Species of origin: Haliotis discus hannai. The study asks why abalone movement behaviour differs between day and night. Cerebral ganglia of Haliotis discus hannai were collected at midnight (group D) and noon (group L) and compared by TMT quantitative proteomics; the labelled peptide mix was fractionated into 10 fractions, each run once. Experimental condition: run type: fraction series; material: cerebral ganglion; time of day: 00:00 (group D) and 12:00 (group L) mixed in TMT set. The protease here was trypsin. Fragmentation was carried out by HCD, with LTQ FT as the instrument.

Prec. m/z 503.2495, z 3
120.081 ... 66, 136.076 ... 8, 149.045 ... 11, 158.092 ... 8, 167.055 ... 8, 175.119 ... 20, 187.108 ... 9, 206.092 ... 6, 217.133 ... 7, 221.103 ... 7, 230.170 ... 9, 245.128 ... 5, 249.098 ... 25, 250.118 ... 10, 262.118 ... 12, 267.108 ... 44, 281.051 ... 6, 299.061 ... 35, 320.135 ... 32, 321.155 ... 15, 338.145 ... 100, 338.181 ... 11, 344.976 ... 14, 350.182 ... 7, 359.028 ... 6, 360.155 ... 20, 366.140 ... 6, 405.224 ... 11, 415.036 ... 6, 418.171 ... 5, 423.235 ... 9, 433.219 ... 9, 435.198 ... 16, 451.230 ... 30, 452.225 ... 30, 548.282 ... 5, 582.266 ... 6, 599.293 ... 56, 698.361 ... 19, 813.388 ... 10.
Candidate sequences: {"EHAIPFDVFNYR": "very strong"}
Monoisotopic mass: 1506.7256 Da
Precursor mass error: +0.7 ppm
Matched intensity: 78%
Backbone bonds with an ion: 10 of 11
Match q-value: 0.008
Measured neutral mass: 1506.727 Da
Stretches of unproven order: E1-H2
Fragment assignments:
m/z 120.08: Imm-F
m/z 136.08: Imm-Y
m/z 158.09: y1-NH3
m/z 175.12: y1
m/z 217.13: internal PF-CO
m/z 245.13: internal PF
m/z 249.10: b2-H2O
m/z 262.12: internal FN
m/z 267.11: b2
m/z 320.14: b3-H2O
m/z 321.16: y2-NH3
m/z 338.15: b3
m/z 338.18: y2
m/z 360.16: internal PFD
m/z 423.24: a4
m/z 433.22: b4-H2O
m/z 435.20: y3-NH3
m/z 451.23: b4
m/z 452.23: y3
m/z 548.28: b5
m/z 582.27: y4-NH3
m/z 599.29: y4
m/z 698.36: y5
m/z 813.39: y6